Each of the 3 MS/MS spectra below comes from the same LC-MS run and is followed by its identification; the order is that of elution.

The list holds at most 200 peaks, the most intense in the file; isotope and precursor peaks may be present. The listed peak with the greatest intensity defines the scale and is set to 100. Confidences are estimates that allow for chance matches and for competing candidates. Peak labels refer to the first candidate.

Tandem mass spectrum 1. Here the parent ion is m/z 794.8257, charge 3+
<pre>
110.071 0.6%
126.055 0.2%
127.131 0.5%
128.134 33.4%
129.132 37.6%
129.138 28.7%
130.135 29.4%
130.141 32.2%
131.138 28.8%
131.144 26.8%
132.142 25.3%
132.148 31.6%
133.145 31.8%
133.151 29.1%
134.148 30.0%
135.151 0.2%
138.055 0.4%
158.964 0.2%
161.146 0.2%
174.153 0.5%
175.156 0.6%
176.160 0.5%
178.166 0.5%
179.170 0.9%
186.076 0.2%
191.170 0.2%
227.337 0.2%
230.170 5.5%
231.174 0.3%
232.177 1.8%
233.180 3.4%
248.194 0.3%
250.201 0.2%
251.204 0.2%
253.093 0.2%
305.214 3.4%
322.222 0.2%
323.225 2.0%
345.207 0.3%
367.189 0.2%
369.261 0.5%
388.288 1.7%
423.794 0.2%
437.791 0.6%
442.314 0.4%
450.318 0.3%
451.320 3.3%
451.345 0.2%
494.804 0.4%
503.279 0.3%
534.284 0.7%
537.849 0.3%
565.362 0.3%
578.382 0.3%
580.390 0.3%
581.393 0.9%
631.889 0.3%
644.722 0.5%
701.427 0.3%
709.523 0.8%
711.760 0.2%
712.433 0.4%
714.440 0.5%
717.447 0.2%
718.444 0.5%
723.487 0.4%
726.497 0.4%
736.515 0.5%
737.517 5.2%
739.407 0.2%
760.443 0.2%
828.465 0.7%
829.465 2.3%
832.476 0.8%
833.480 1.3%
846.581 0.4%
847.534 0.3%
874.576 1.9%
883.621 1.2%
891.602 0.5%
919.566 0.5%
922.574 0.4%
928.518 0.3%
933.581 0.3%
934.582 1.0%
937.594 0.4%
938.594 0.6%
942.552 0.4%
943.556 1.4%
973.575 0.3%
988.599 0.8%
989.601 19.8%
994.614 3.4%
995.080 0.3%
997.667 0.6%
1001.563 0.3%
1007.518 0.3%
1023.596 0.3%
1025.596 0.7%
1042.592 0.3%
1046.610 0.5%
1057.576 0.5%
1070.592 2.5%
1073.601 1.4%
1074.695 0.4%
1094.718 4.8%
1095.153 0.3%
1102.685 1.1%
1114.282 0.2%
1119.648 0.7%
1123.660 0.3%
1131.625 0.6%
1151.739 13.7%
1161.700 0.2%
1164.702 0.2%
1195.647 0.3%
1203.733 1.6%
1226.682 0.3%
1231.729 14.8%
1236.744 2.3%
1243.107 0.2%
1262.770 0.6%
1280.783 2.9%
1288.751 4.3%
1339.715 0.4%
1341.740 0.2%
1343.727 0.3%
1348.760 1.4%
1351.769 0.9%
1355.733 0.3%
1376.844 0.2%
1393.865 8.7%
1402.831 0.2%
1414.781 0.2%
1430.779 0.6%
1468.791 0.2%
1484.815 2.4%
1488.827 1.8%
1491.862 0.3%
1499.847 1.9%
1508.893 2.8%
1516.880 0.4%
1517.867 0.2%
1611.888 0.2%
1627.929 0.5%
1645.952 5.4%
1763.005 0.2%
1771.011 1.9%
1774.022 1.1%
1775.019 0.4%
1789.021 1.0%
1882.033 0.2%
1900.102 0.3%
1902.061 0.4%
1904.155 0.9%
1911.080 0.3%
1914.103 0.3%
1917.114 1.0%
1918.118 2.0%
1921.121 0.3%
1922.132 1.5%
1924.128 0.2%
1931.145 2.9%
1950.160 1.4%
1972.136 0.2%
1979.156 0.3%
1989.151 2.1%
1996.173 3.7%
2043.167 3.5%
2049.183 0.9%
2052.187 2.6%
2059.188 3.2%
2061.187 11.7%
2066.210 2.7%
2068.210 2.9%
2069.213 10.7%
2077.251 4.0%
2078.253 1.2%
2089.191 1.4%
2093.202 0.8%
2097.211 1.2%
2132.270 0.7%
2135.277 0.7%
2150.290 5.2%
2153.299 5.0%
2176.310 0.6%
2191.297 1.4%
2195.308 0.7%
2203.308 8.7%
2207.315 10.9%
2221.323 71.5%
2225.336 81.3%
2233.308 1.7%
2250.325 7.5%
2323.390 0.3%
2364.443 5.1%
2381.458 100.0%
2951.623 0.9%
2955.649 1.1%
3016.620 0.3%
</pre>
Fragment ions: 110.071: immonium H, 127.131: tag reporter, 128.134: tag reporter, 129.132: tag reporter, 129.138: tag reporter, 130.135: tag reporter, 130.141: tag reporter, 131.138: tag reporter, 131.144: tag reporter, 132.142: tag reporter, 132.148: tag reporter, 133.145: tag reporter, 133.151: tag reporter, 134.148: tag reporter, 135.151: tag reporter, 305.214: intact tag, 369.261: b1^2+, 437.791: b2^2+, 442.314: y2^2+, 451.320: y1, 631.889: y6-H2O^2+, 709.523: a1, 737.517: b1, 846.581: a2, 874.576: b2, 883.621: y2, 989.601: b3, 997.667: y3, 1074.695: a4, 1094.718: y4, 1102.685: b4, 1151.739: y5, 1203.733: a5, 1231.729: b5, 1262.770: y6-H2O, 1280.783: y6, 1288.751: b6, 1376.844: y7-NH3, 1393.865: y7, 1491.862: y8-NH3, 1499.847: b8, 1508.893: y8, 1627.929: y9-H2O, 1645.952: y9
Call: [+304.2071]-K[+304.2071]HDLEGPNK[+304.2071]K[+304.2071]
Posterior probability: 99%
Chemical formula: C82[13C]28H184N20[15N]8O28
Mass error: +0.7 ppm
Cleavages seen: 9 of 9
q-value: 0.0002
Order not fixed by the main ion series: none

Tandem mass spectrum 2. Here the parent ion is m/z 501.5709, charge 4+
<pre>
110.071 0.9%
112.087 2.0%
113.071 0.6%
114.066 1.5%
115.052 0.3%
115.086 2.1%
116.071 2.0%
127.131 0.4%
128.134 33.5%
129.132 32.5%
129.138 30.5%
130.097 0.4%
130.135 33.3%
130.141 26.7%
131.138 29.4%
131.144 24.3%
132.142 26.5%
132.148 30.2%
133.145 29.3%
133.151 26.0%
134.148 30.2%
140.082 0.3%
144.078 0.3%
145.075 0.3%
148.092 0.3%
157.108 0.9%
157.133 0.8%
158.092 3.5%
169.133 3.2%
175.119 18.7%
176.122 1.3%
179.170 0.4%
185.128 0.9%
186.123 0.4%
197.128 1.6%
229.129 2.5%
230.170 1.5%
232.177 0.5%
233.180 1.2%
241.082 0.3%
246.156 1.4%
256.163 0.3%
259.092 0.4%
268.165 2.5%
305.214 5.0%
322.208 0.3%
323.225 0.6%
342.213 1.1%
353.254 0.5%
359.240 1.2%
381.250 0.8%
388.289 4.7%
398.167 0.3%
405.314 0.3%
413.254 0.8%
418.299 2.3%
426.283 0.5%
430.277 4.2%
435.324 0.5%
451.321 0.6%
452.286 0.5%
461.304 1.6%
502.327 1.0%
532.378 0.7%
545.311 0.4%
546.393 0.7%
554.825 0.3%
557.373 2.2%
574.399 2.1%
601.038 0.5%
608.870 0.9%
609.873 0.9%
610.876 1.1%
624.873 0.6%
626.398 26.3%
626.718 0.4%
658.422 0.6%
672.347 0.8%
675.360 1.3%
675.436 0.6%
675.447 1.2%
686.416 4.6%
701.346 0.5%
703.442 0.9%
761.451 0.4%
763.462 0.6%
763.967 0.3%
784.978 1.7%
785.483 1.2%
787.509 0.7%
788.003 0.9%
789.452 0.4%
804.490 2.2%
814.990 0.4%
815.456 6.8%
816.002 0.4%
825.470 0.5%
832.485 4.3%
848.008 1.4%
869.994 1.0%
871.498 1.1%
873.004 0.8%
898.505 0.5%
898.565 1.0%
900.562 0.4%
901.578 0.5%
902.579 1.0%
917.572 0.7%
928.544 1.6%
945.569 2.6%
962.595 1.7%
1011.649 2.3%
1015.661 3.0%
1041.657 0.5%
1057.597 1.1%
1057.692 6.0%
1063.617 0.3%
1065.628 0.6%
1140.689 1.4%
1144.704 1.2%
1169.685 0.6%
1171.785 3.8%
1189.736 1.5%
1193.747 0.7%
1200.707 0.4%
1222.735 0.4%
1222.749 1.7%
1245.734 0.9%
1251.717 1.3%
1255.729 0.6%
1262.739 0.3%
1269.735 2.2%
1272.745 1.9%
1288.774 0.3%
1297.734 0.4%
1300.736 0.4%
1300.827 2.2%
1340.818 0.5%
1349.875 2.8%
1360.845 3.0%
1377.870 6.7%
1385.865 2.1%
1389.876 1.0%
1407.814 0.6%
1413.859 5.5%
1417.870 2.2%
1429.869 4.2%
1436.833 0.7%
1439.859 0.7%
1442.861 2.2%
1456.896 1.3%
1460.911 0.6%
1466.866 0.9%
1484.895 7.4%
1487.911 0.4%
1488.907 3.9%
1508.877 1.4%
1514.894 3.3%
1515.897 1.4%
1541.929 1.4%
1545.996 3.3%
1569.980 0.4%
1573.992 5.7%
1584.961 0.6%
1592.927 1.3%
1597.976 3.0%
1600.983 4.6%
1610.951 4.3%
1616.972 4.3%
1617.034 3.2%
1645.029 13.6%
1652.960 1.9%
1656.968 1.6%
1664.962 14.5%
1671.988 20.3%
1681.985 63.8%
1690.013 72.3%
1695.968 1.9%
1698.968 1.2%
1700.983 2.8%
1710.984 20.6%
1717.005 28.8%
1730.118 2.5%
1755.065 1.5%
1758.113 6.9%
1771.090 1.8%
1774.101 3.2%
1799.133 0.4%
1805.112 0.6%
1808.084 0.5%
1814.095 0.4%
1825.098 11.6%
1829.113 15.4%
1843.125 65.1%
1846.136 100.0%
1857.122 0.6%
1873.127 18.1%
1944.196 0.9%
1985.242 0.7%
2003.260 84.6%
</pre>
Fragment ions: 112.087: immonium R-NH3, 127.131: tag reporter, 128.134: tag reporter, 129.132: tag reporter, 129.138: tag reporter, 130.135: tag reporter, 130.141: tag reporter, 131.138: tag reporter, 131.144: tag reporter, 132.142: tag reporter, 132.148: tag reporter, 133.145: tag reporter, 133.151: tag reporter, 134.148: tag reporter, 157.108: y1-H2O, 158.092: y1-NH3, 175.119: y1, 176.122: y1 isotope, 229.129: y2-NH3, 246.156: y2, 305.214: intact tag, 342.213: y3-NH3, 359.240: y3, 413.254: y4-NH3, 418.299: b1, 430.277: y4, 557.373: b2-NH3, 574.399: b2, 626.398: y6, 675.447: a3, 686.416: b3-NH3, 703.442: b3, 784.978: y11-NH3^2+, 785.483: y11-NH3^2+ isotope, 804.490: a4, 815.456: b4-NH3, 832.485: b4, 917.572: a5, 928.544: b5-NH3, 945.569: b5, 1171.785: y8, 1300.827: y9, 1349.875: a6, 1360.845: b6-NH3, 1377.870: b6, 1429.869: y10, 1545.996: a8, 1573.992: b8, 1617.034: a9, 1645.029: b9, 1730.118: a10, 1758.113: b10, 2003.260: parent
Call: [+304.2071]-LREELK[+304.2071]PVALAR
Posterior probability: 99%
Chemical formula: C78[13C]14H161N21[15N]4O23
Mass error: -0.2 ppm
Cleavages seen: 10 of 11
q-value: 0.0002
Order not fixed by the main ion series: P7-V8

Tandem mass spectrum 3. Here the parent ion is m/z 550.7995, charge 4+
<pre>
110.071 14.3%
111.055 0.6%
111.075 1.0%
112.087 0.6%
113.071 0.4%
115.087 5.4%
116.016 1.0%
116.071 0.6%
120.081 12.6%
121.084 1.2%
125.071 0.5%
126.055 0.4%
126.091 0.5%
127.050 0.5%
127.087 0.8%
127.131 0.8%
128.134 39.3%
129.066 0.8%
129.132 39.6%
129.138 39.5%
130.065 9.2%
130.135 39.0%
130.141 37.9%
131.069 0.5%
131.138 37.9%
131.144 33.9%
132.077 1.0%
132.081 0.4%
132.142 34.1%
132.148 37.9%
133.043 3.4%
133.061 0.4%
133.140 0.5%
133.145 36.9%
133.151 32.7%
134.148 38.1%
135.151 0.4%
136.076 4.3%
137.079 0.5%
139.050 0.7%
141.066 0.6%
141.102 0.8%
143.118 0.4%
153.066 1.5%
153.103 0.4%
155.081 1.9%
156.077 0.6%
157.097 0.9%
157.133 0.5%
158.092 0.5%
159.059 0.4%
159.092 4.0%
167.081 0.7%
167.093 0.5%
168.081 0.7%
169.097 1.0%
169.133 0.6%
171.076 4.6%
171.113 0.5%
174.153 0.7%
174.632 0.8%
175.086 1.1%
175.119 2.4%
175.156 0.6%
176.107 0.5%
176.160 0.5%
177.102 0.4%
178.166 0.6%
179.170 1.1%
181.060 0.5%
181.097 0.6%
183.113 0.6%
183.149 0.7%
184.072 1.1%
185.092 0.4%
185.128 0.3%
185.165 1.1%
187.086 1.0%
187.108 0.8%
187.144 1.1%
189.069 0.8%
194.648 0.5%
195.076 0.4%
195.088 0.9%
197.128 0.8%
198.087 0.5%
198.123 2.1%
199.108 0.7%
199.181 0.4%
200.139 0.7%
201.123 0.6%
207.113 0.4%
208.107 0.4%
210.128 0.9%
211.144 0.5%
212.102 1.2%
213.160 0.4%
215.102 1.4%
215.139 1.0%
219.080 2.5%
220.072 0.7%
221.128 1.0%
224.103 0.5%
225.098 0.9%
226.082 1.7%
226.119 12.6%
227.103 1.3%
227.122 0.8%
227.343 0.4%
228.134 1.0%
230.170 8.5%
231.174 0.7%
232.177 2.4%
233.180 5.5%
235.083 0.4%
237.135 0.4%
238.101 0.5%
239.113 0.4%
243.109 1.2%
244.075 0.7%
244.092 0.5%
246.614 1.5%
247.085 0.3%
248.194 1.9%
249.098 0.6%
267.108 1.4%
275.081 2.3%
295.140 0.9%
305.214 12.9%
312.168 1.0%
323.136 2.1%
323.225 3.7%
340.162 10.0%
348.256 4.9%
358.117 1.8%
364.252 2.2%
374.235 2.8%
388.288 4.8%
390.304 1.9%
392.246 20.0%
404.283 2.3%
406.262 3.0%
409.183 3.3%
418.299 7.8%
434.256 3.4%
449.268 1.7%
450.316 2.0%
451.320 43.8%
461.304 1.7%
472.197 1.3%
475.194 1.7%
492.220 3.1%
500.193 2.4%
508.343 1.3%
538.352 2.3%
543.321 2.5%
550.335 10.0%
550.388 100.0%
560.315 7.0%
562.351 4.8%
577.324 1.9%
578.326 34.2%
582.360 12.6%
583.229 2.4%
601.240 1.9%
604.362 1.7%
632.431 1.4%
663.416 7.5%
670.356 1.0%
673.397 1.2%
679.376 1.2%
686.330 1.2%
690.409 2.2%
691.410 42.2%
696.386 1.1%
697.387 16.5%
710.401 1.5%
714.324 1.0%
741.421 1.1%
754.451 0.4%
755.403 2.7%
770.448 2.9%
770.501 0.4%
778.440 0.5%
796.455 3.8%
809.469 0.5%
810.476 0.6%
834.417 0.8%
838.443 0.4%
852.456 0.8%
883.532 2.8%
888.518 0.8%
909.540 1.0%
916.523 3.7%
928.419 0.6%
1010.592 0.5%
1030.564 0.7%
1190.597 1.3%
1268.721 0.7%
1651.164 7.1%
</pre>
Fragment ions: 127.131: tag reporter, 128.134: tag reporter, 129.132: tag reporter, 129.138: tag reporter, 130.135: tag reporter, 130.141: tag reporter, 131.138: tag reporter, 131.144: tag reporter, 132.142: tag reporter, 132.148: tag reporter, 133.043: immonium C(cam), 133.140: tag reporter, 133.145: tag reporter, 133.151: tag reporter, 134.148: tag reporter, 135.151: tag reporter, 159.092: immonium W, 183.149: LP-CO internal, 185.165: LV-CO internal, 187.108: VD-CO internal, 187.144: TL-CO internal, 197.128: TL-H2O internal, 198.123: PQ-CO internal, 211.144: LP internal, 213.160: LV internal, 215.102: VD internal, 215.139: TL internal, 226.119: PQ internal, 227.122: PQ internal isotope, 243.109: QN internal, 247.085: NC[+57.0215]-CO internal, 275.081: NC[+57.0215] internal, 305.214: intact tag, 340.162: PQN internal, 364.252: a1, 392.246: b1, 451.320: y1, 500.193: PQNC[+57.0215] internal, 560.315: b2-H2O, 578.326: b2, 582.360: y2, 601.240: PQNC[+57.0215]T internal, 663.416: a3, 673.397: b3-H2O, 679.376: y3-H2O, 691.410: b3, 697.387: y3, 714.324: PQNC[+57.0215]TL internal, 770.448: b4-H2O, 778.440: y4-H2O, 796.455: y4, 909.540: y5, 916.523: b5, 1010.592: y6, 1030.564: b6, 1190.597: b7
Call: [+304.2071]-SWLPQNC[+57.0215]TLVDMK[+304.2071]
Posterior probability: 99%
Chemical formula: C85[13C]14H160N20[15N]4O27S2
Mass error: +0.5 ppm
Cleavages seen: 11 of 12
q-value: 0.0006
Order not fixed by the main ion series: P4-Q5

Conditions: Species of origin: Rattus norvegicus. Conditions of this sample: material: hippocampus; time: aged (70 weeks old at start); tmt mix: ethanol gavage and water gavage rats; fraction: 12. Proteins were subjected to digestion with trypsin. Run on Q Exactive HF.